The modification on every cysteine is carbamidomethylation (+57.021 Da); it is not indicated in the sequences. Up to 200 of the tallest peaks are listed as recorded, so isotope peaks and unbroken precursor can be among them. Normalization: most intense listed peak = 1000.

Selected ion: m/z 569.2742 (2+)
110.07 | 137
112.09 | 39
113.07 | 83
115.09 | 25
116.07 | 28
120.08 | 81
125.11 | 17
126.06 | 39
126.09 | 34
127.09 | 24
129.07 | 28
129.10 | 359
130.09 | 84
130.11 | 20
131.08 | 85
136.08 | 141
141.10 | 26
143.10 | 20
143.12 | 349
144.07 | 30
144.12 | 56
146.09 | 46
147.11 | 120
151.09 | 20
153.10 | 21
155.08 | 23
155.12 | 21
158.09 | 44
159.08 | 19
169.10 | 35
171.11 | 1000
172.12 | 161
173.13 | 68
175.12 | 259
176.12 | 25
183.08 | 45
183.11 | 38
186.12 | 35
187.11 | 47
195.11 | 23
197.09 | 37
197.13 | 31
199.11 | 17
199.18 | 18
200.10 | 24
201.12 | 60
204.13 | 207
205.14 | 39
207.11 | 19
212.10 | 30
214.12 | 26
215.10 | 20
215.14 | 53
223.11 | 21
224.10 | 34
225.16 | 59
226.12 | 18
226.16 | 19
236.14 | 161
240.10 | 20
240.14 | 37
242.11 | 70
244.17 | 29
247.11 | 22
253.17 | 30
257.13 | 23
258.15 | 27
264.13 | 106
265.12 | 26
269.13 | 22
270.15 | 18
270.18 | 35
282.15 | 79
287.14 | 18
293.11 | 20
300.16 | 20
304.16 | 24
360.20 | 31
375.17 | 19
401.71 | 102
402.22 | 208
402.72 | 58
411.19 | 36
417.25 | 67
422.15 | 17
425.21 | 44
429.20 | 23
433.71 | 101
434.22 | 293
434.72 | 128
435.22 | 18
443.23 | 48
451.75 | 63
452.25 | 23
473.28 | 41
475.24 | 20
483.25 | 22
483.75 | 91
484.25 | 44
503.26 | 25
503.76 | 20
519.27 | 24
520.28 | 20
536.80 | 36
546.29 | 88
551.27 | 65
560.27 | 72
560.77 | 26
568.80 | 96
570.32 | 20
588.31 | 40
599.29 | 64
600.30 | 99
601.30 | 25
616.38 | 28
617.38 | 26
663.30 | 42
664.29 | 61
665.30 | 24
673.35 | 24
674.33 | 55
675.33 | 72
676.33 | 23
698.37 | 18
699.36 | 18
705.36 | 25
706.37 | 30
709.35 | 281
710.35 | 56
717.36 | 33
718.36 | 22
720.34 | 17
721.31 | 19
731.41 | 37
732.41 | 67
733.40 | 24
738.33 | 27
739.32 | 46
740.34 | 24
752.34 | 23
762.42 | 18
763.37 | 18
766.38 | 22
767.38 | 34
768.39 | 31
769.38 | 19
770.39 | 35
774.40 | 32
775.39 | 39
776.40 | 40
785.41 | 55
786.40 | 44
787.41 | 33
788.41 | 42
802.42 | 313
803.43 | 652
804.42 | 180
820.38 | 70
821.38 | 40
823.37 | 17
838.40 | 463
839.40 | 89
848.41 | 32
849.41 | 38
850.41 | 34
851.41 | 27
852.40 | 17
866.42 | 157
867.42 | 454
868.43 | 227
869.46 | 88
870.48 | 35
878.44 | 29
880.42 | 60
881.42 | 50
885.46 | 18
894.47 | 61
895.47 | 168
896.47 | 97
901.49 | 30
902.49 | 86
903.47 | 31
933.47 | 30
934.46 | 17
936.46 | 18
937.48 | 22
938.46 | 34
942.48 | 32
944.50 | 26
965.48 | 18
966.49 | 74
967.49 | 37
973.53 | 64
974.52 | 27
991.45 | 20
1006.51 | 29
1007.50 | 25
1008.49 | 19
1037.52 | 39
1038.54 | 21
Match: [Acetyl]-EKEYEIER - 0.75
Precursor neutral mass: 1136.534 Da
Labelled peaks: 112.09 is R-17 immonium, 136.08 is Y immonium, 144.07 is a1, 158.09 is y1-17, 175.12 is y1, 176.12 is y1+i, 282.15 is b2-18, 287.14 is y2-17, 300.16 is b2, 304.16 is y2, 411.19 is b3-18, 417.25 is y3, 429.20 is b3, 483.75 is y7^2, 484.25 is y7^2+i, 546.29 is y4, 560.27 is precursor-18^2, 709.35 is y5, 710.35 is y5+i, 820.38 is y6-18, 838.40 is y6, 839.40 is y6+i, 966.49 is y7

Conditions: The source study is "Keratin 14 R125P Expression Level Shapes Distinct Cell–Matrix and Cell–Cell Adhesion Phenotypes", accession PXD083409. The specimen is from Homo sapiens. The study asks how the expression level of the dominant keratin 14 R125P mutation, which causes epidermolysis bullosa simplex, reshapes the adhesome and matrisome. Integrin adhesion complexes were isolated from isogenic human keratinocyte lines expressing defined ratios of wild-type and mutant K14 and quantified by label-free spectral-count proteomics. Sample conditions: material: integrin adhesion complexes from keratinocytes; time: 72 h culture; extract: DTBP-crosslinked integrin adhesion complex isolation, in-gel trypsin digestion. The protease used was trypsin. Source instrument: Q Exactive HF.